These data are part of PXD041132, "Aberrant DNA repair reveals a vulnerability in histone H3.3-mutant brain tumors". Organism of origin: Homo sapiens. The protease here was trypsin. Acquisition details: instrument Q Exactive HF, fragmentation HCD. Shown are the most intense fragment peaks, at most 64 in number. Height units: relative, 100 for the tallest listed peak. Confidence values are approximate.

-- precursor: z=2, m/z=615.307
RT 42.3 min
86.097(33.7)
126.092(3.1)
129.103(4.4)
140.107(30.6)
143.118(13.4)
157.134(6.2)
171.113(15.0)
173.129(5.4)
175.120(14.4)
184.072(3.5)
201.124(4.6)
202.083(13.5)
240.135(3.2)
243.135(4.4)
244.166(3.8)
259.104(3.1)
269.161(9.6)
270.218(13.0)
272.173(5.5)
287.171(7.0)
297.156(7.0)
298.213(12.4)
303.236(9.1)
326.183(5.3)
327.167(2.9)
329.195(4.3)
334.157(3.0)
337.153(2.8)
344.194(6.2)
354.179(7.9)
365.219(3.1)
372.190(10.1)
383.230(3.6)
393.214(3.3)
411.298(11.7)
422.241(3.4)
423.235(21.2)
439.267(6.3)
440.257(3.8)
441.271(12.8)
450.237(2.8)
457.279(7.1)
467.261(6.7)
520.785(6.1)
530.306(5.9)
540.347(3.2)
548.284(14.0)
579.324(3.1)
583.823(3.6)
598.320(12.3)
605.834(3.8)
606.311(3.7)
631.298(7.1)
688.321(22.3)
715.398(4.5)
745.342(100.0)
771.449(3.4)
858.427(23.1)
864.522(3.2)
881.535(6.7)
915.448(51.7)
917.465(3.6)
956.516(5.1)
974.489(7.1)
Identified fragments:
86.097: imm(L/I)
143.118: LG-CO internal
171.113: LG internal
173.129: SL-CO internal
175.120: y1
184.072: b3-H2O
201.124: SL internal
202.083: b3
272.173: y2
297.156: b4-H2O
329.195: y3
344.194: a5
354.179: b5-H2O
372.190: b5
467.261: b6-H2O
631.298: y7
688.321: y8
745.342: y9
858.427: y10
915.448: y11
Putative peptide: GGSLGLGGGGGMGPR
Assignment confidence: 99%
Modifications: none | Chemical formula: C49H84N18O17S | Calculated monoisotopic mass: 1228.5983 Da | Bonds covered: 9 of 14 | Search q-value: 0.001 | Protein: Ephrin-B3 (EFNB3, Q15768) | Protein's organism: Homo sapiens | Observed mass: 1228.599 Da | Order not shown by the fragments: G1-S3, G9-M12